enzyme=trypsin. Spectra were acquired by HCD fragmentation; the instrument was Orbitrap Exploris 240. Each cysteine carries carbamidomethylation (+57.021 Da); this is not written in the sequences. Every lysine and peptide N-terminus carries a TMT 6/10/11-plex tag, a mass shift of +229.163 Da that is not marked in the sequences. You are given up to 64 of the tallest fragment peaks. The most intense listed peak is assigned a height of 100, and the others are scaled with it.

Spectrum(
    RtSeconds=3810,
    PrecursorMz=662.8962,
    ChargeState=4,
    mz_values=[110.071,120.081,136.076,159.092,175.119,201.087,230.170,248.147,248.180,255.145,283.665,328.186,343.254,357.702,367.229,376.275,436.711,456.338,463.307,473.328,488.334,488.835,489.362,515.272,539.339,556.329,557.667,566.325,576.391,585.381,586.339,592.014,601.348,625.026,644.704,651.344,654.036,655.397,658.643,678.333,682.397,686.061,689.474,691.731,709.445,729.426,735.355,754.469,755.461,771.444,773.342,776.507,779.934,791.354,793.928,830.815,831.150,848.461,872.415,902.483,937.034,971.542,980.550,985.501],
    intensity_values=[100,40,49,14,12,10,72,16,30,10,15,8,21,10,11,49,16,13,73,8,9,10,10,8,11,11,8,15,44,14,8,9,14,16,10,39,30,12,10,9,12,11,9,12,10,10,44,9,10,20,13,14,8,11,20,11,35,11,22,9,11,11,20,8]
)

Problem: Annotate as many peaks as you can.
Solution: y1 376.275, y2 463.307, y3 576.391, y4 689.474, y5 776.507, b1 343.254, b10^3 557.667, b11^3 601.348, b12^2 937.034, b12^3 625.026, b13^2 980.550, b13^3 654.036, b14^3 691.731, b15^3 729.426, b13-H2O^2 971.542, prec-NH3^4 658.643, intact tag 230.170

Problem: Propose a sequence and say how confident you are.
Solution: INRIEEEKISMASLLSK
Certainty: 99%

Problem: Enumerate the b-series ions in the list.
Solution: b1, b10, b11, b12, b13, b14 and b15.

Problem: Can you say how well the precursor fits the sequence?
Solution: Error in ppm: +0.2 (calculated m/z 662.8961).

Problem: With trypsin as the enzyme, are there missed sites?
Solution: The sequence shows 2: after R3 and K8.

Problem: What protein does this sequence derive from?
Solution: Solute carrier family 12, member 1 (Slc12a1, A2AQ50), residues 940 to 956.